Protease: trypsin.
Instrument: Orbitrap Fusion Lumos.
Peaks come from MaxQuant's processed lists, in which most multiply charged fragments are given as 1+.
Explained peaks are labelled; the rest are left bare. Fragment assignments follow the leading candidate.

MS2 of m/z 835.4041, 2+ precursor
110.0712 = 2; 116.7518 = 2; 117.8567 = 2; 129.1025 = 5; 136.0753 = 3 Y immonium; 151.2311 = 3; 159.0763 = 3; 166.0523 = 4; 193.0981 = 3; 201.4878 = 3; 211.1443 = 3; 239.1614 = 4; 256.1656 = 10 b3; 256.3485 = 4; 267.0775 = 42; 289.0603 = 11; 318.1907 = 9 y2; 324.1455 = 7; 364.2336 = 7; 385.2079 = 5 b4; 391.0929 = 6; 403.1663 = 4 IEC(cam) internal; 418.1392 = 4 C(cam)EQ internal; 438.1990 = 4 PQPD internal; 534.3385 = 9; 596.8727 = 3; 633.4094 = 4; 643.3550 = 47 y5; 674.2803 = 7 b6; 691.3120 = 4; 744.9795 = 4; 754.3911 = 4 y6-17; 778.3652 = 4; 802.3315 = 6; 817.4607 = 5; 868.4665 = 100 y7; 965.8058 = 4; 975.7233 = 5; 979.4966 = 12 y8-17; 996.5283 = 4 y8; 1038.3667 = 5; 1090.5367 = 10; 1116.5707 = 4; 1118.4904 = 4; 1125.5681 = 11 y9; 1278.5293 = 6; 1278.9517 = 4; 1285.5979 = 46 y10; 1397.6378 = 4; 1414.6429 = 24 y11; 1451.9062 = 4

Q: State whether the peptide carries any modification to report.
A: Yep: carbamidomethylation on C5 and a heavy SILAC label on K14.

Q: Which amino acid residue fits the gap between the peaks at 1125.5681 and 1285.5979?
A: gap=160.0298; residue=cysteine (C) with carbamidomethylation; residue mass=160.0306

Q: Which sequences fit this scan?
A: AAIEC(cam)EQPQPDLYK(+8)
Conf.: near certain

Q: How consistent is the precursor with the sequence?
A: Compared with the calculated m/z (835.4027), the error amounts to +1.7 ppm.

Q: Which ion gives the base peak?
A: It is y7 at m/z 868.4665: the last 7 residues (PQPDLYK), charge 1+.

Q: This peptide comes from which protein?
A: Phospholipid-transporting ATPase IG (ATP11C, Q8NB49), residues 210 to 223.

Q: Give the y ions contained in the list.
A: y2, y5, y7, y8, y9, y10 and y11.